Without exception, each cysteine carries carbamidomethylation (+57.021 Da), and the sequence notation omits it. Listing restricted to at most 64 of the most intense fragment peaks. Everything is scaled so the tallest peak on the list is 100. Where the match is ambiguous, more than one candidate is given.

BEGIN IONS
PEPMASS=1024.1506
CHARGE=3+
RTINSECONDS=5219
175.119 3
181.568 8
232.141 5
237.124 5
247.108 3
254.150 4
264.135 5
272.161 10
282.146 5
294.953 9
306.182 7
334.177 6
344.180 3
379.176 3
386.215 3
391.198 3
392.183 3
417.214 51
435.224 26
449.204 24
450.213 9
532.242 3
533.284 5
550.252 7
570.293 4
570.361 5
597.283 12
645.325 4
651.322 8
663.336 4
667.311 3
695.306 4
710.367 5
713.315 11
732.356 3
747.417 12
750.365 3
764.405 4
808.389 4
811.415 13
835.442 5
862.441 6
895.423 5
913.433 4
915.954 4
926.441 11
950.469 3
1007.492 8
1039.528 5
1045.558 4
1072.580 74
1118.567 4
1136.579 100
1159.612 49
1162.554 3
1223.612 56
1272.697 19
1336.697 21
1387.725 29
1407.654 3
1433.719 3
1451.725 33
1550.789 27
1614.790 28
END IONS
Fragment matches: y1+ (175.119) | y5+ (651.322) | y6+ (764.405) | y7+ (835.442) | y17++ (915.954) | y8+ (950.469) | y9+ (1007.492) | y12+ (1407.654)
Assignment: DEGYDWLIM(ox)TPGVGLDDK(ac)GDALGQQYR 0.85
Mods: oxidation on M9 and acetylation on K18
Molecular formula: C134H200N34O47S
Monoisotopic mass: 3069.4026 Da
Backbone bonds with an ion: 8 of 26
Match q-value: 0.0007
Taxon: Saccharomyces cerevisiae
Observed mass: 3069.430 Da
Order taken from the database: D1-T10, P11-L15, D16-K18, G23-Y26

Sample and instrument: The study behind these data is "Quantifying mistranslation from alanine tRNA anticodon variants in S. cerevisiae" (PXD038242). Sample species: Saccharomyces cerevisiae. Experimental condition: material: cells; medium: medium lacking leucine and uracil. Protein cleavage by trypsin. Mass spectrometer: Orbitrap Eclipse. Fragmentation method: HCD.